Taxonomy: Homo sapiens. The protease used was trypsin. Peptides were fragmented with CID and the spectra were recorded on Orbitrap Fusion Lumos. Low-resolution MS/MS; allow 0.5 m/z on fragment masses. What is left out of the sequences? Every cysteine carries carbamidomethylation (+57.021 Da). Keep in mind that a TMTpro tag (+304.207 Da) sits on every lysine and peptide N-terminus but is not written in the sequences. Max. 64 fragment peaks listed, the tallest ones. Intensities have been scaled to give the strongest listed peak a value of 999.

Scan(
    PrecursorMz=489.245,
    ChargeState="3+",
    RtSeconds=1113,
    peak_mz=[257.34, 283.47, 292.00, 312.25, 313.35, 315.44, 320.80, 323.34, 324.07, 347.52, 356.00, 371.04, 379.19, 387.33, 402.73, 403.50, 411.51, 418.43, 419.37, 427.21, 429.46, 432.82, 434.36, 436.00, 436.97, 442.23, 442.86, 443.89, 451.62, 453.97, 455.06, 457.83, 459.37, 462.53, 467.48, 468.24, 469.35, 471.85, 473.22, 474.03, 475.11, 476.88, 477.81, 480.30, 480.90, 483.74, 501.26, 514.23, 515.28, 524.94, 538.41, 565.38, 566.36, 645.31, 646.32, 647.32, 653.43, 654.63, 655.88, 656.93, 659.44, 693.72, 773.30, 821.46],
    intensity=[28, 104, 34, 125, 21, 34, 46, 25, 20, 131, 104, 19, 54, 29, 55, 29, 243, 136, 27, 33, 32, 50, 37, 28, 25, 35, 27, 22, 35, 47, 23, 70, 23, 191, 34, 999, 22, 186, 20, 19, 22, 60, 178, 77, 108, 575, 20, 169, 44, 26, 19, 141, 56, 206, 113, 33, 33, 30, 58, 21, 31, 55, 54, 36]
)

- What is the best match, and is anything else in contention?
  #1 IM[+15.9949]QQMSDHR: firm

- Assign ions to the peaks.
  468.24 [b5-H2O++], 411.51 [b4++], 645.31 [y5], 514.23 [y4], 565.38 [b2], 418.43 [b1], 312.25 [y2], 566.36 [b2 iso1], 773.30 [y6], 515.28 [y4 iso1], 821.46 [b4], 427.21 [y3], 419.37 [b1 iso1]

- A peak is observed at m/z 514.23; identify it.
  What appears at m/z 514.23 is y4, namely the last 4 residues (SDHR), charge 1+.